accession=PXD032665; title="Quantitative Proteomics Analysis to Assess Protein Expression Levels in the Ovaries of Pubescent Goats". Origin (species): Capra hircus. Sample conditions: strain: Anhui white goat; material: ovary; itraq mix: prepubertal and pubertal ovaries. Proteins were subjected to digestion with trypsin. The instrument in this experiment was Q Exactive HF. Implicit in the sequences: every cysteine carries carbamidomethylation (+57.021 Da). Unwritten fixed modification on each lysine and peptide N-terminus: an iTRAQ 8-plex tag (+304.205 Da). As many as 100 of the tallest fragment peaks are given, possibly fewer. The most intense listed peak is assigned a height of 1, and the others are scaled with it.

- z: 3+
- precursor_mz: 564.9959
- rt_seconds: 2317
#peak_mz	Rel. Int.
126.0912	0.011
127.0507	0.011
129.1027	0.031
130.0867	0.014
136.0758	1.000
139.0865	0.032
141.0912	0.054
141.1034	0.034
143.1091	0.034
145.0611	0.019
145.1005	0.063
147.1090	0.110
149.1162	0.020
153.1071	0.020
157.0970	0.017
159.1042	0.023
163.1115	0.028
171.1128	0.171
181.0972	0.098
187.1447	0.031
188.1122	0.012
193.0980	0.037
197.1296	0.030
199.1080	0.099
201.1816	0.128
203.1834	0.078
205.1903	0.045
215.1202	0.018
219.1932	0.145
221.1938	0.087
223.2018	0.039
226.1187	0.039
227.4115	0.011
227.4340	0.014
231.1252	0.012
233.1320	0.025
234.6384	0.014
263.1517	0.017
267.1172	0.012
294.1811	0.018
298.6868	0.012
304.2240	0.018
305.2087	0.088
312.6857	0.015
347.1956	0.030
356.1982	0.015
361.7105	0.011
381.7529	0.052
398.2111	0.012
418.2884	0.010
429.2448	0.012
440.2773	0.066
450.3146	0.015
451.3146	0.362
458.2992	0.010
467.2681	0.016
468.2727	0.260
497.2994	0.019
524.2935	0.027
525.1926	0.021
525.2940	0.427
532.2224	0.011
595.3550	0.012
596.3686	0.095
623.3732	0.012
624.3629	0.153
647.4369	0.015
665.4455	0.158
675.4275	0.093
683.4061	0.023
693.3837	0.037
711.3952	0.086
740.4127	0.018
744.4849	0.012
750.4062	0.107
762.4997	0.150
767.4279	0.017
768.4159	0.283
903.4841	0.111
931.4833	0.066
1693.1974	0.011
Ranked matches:
#1 YGVSGYPTLK	99%
Formula: C65[13C]14H125N17[15N]2O21; Calculated mass: 1691.9708 Da; Mass error: -2.9 ppm; Bond coverage: 8 of 9; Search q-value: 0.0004; Organism: Capra hircus
Fragment annotation: 451.3146: y1 +K; 665.4455: y3 +TL; 762.4997: y4 +P; 381.7529: y4 2+; 468.2727: b1 +Y; 525.2940: b2 +G; 624.3629: b3 +V; 711.3952: b4 +S; 768.4159: b5 +G; 931.4833: b6 +Y; 647.4369: y3-H2O; 744.4849: y4-H2O; 693.3837: b4-H2O; 750.4062: b5-H2O; 440.2773: a1; 497.2994: a2; 596.3686: a3; 903.4841: a6; 127.0507: int(SG-H2O); 129.1027: int(GV-CO); 145.0611: int(SG); 157.0970: int(GV); 171.1128: int(PT-CO); 181.0972: int(PT-H2O); 199.1080: int(PT); 136.0758: imm. Y; 305.2087: whole tag